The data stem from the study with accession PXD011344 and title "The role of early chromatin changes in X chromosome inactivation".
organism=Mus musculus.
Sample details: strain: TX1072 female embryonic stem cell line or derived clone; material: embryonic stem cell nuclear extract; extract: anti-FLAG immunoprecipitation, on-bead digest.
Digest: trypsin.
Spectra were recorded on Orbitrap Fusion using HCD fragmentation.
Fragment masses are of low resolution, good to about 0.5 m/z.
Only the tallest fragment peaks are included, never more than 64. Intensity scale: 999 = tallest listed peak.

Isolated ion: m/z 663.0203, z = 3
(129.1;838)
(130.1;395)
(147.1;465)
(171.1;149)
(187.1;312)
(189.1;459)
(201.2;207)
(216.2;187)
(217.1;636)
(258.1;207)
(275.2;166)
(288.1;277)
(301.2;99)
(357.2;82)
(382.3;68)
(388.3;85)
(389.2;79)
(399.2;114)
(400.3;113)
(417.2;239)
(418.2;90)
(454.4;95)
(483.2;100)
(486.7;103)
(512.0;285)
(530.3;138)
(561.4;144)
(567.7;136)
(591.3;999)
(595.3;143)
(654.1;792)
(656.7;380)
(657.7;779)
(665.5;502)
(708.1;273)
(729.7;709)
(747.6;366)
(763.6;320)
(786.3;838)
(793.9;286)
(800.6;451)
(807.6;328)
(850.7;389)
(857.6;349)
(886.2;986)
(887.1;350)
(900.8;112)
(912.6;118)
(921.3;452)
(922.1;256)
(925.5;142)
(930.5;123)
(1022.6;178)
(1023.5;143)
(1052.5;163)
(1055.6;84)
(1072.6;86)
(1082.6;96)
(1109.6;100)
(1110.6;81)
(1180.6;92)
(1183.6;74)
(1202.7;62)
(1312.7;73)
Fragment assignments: 147.1 y1, 275.2 y2, 388.3 y3, 665.5 y11++, 729.7 y12++, 850.7 y14++, 567.7 y14+++, 886.2 y15++, 217.1 b2, 288.1 b3, 417.2 b4, 530.3 b5, 800.6 b14++, 921.3 b16++, 129.1 y1-H2O, 258.1 y2-NH3, 1082.6 y9-H2O, 1183.6 y10-H2O, 1312.7 y11-NH3, 399.2 b4-H2O, 189.1 a2, 486.7 y8++ or y12+++, 591.3 y15+++ or b11-H2O++, 786.3 y13++ or b7, 418.2 b4 isotope
ID: SEAELKQTQALRDELQK
Conf.: confident
Not ruled out: -
Mods: none; Theoretical neutral mass: 1986.0382 Da; Explained intensity: 53%; Bonds covered: 8 of 16; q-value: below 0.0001; Taxon: Mus musculus; Neutral mass: 1986.039 Da